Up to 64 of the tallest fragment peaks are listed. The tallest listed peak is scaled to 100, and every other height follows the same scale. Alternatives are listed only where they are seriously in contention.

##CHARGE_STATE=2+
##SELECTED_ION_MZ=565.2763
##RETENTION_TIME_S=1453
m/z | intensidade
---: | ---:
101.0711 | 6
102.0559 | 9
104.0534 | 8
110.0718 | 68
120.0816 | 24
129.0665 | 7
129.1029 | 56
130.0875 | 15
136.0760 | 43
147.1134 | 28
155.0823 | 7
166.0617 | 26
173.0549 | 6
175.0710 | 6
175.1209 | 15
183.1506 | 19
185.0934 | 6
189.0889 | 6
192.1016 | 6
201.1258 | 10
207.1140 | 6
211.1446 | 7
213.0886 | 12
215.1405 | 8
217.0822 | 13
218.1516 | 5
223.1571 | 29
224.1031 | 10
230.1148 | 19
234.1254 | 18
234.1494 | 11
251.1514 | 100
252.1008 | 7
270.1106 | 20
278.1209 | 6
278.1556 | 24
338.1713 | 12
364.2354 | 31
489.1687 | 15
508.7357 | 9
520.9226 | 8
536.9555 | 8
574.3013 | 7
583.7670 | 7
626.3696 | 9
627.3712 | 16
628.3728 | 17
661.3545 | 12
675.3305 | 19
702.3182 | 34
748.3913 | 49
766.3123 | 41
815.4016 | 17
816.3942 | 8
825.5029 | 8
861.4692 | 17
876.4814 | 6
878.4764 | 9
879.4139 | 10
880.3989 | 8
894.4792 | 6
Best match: IHLPM[+15.9949]EDMK
Probability: 95%
Mods: oxidation on M5 | Formula: C48H80N12O15S2 | Monoisotopic mass: 1128.5308 Da | Intensity explained: 46% | Source protein: Small ribosomal subunit protein uS8m (MRPS8, Q03799) | Measured neutral mass: 1128.538 Da | Residues whose order the peaks leave open: P4-D7
Ion assignments: immonium E at 102.0559, immonium M at 104.0534, immonium H at 110.0718, y1-H2O at 129.1029, y1-NH3 at 130.0875, y1 at 147.1134, a2 at 223.1571, b2 at 251.1514, y2 at 278.1556, b3 at 364.2354, internal-PM[+15.9949]ED at 489.1687, y8²⁺ at 508.7357, y6-CH4SO at 702.3182, y6 at 766.3123, y7-CH4SO at 815.4016
Apparently also in the isolation window: DGPLSTNVEAK/2 at m/z 565.79, with b2 at 173.0549, y2 at 218.1516, b3 at 270.1106, y6 at 661.3545, y7 at 748.3913, y8 at 861.4692

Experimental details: The sample is from Saccharomyces cerevisiae. Experimental condition: material: mitochondria; genotype: fmp40 deletion; method: Orbitrap Exploris 480, DDA positive mode. The digestion used trypsin. Spectra were acquired by HCD fragmentation.